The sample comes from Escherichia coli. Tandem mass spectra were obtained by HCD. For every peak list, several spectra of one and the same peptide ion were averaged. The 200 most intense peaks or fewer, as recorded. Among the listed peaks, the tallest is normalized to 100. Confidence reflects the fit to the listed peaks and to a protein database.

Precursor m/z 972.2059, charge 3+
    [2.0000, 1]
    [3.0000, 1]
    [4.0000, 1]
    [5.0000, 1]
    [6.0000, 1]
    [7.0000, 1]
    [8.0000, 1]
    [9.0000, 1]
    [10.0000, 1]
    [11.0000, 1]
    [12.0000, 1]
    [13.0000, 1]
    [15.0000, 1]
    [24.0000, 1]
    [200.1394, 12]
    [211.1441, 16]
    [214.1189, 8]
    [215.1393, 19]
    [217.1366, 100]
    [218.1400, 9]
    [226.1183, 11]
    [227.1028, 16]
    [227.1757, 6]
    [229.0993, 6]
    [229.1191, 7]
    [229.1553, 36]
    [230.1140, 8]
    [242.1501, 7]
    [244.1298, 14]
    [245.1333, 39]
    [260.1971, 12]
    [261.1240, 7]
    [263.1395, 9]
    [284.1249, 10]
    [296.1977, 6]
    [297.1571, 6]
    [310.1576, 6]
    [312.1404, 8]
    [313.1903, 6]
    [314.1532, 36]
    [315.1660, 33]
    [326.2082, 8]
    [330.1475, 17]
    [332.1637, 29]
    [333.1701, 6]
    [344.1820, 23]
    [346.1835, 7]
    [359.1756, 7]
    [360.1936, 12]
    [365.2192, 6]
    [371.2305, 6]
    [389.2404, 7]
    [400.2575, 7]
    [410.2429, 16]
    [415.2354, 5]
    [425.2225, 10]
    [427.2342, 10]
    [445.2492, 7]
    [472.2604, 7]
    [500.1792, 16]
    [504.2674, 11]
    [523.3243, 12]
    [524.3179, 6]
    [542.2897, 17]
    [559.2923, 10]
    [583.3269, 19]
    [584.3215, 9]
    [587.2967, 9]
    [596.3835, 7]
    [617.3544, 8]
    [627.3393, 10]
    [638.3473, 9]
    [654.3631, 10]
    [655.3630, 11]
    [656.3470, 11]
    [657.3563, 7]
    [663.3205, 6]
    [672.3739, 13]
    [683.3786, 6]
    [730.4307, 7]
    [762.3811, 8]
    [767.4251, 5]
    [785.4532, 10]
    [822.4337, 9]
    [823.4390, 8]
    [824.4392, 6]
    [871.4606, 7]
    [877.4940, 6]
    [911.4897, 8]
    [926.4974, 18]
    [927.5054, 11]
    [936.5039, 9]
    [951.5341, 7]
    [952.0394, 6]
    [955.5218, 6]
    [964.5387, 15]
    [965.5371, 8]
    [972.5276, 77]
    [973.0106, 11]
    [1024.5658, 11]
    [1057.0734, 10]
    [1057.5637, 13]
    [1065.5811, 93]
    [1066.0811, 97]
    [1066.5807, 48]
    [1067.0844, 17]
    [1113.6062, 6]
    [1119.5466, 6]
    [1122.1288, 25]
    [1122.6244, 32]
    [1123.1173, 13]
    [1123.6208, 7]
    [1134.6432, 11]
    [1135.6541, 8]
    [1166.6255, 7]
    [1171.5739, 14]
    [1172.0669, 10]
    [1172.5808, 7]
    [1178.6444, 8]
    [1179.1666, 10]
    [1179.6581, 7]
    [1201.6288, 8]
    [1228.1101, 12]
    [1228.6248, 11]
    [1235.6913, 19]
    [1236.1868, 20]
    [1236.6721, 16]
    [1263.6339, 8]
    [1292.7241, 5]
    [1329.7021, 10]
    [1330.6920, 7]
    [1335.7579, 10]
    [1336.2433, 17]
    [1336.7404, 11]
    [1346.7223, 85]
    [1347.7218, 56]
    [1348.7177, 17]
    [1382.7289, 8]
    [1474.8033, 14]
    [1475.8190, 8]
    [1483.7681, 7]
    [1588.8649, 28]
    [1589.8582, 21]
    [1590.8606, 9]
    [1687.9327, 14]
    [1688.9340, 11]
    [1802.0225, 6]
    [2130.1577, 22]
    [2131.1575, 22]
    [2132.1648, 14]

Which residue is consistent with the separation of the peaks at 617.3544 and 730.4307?
The interval measures 113.0763 and matches leucine or isoleucine (L/I), residue mass 113.0841.

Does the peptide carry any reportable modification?
No, nothing to report.

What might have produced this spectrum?
#1 MISINLLPMTLVNKPDAVSFLLDEIK, confident

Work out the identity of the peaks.
217.1366,a2
1066.0811,y19++ isotope
1065.5811,y19++
1346.7223,y12
1347.7218,y12 isotope
1066.5807,y19++ 2nd isotope
245.1333,b2
314.1532,b3-H2O
315.1660,int(SIN)
1122.6244,y20++ isotope
332.1637,b3
1588.8649,y14
1122.1288,y20++
2131.1575,y19 isotope
2130.1577,y19
1589.8582,y14 isotope
1236.1868,y22++ isotope
1235.6913,y22++
215.1393,int(TL)
926.4974,b17++
1348.7177,y12 2nd isotope
1067.0844,y19++ 3rd isotope
330.1475,int(PMT)
1336.2433,y24++ isotope
1236.6721,y22++ 2nd isotope
211.1441,int(LP)
964.5387,y8
1474.8033,y13
1687.9327,y15
2132.1648,y19 2nd isotope
1123.1173,y20++ 2nd isotope
672.3739,b6
1057.5637,y19-NH3++ isotope
260.1971,y2
1688.9340,y15 isotope
504.2674,y4
1336.7404,y24++ 2nd isotope
656.3470,int(PMTLVN)
1134.6432,y10
654.3631,b6-H2O
785.4532,b7
1335.7579,y24++
559.2923,b5
1329.7021,y12-NH3
427.2342,b4-H2O
284.1249,int(PDA)
1057.0734,y19-NH3++
1590.8606,y14 2nd isotope
218.1400,a2 isotope
965.5371,y8 isotope
617.3544,y5
1135.6541,y10 isotope
1475.8190,y13 isotope
312.1404,int(PMT-H2O)
214.1189,int(VN)
389.2404,y3
951.5341,y17++
229.1191,int(LD)
1123.6208,y20++ 3rd isotope
657.3563,int(PMTLVN) isotope
445.2492,b4
730.4307,y6
1330.6920,y12-NH3 isotope
346.1835,int(MTL)
297.1571,int(SIN-H2O)
1113.6062,y20-NH3++
371.2305,y3-H2O
227.1757,int(LL)
333.1701,b3 isotope
877.4940,y7
229.0993,int(PM)
952.0394,y17++ isotope

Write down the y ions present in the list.
y2, y3, y4, y5, y6, y7, y8, y10, y12, y13, y14, y15, y17, y19, y20, y22 and y24.

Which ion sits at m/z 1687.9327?
At m/z 1687.9327: y15, corresponding to the last 15 residues (VNKPDAVSFLLDEIK), charge 1+.

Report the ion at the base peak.
The peak at m/z 217.1366 comes from a2, that is, the first 2 residues (MI), charge 1+, minus CO.